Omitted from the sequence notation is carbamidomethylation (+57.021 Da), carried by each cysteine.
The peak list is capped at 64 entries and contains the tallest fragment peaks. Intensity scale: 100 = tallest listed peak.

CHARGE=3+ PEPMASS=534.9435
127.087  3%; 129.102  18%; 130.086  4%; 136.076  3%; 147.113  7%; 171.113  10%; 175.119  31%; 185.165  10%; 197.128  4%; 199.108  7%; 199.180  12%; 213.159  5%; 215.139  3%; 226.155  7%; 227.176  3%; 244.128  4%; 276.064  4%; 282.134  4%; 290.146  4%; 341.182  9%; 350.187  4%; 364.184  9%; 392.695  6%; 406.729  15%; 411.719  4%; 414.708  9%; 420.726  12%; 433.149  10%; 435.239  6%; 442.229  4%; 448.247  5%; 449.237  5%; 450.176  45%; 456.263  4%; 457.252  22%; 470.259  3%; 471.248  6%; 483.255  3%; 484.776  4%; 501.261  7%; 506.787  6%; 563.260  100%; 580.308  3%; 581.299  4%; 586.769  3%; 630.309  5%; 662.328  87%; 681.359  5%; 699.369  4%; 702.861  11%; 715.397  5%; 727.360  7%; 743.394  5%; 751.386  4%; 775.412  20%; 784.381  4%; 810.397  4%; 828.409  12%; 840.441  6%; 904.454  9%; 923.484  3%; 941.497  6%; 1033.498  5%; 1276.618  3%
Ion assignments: [(175.119, "y1"), (290.146, "y2"), (450.176, "y3"), (563.260, "y4"), (282.134, "y4(2+)"), (662.328, "y5"), (775.412, "y6"), (904.454, "y7"), (1033.498, "y8"), (581.299, "y9(2+)"), (1276.618, "y10"), (702.861, "y11(2+)"), (751.386, "y12(2+)"), (501.261, "y12(3+)"), (199.108, "b2"), (442.229, "b4"), (699.369, "b6"), (350.187, "b6(2+)"), (828.409, "b7"), (414.708, "b7(2+)"), (941.497, "b8"), (471.248, "b8(2+)"), (433.149, "y3-17"), (681.359, "b6-18"), (341.182, "b6-18(2+)"), (810.397, "b7-18"), (923.484, "b8-18"), (171.113, "a2"), (185.165, "internal IV-28"), (213.159, "internal IV"), (226.155, "internal PK"), (244.128, "internal KD"), (276.064, "internal CD"), (727.360, "internal PKDKEE")]
Peptide: TPKDKEEIVICDR (confidence 0.99)
Backbone bonds with an ion: 12 of 12
Protein: Ubiquilin-4 (UBQLN4, Q9NRR5)
Measured neutral mass: 1601.809 Da

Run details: The sample analysed here came from Homo sapiens. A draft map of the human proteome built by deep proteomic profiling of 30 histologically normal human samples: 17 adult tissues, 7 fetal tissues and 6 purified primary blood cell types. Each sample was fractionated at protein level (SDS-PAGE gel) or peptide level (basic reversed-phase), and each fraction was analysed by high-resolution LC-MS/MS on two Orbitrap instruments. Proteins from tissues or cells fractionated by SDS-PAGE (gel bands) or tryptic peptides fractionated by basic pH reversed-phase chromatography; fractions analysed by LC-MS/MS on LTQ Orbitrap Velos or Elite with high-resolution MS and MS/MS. The sample: clinical group: histologically normal; time: fetal; material: heart; extract: basic reversed-phase peptide fractionation; method: basic reversed-phase fractionation, LTQ Orbitrap Elite; fraction: 15. Digestion: trypsin. Ion dissociation was performed by HCD.